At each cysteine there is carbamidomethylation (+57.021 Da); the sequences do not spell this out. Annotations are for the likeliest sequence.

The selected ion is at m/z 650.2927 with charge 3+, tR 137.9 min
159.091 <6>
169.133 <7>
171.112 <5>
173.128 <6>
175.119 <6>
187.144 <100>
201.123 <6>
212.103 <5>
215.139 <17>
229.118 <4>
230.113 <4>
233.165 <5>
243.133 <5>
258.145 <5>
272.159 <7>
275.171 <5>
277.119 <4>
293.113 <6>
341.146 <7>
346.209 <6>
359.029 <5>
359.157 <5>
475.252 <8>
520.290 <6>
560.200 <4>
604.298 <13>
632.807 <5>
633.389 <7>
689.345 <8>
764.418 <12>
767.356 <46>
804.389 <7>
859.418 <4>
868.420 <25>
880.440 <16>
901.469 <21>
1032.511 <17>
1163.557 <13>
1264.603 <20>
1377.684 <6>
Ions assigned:
275.171 y2
346.209 y3
475.252 y4
604.298 y5
767.356 y6
880.440 y7
560.200 b4
258.145 y2-NH3
159.091 immonium W
Sequence: WDEEFTNFLYEEAQK, 99%
Formula: C90H121N19O30
Error: +1.8 ppm
Matched intensity: 23%
Protein: tRNA (guanine(26)-N(2)/guanine(27)-N(2))-dimethyltransferase (trm1, O67010)
Protein positions: 285-299
Neutral mass: 1947.856 Da
Termini: one end was not made by the enzyme
Residues whose order the peaks leave open: W1-E4, F5-F8, Q14-K15

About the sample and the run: The sample is from Aquifex aeolicus. Recorded for this sample: strain: VF5; material: cells; medium: SME mineral medium with thiosulfate under H2/CO2; time: late exponential phase; extract: total protein extract (5% SDS), S-Trap digestion. The proteins had been digested by trypsin. Fragmentation: HCD; instrument: Q Exactive.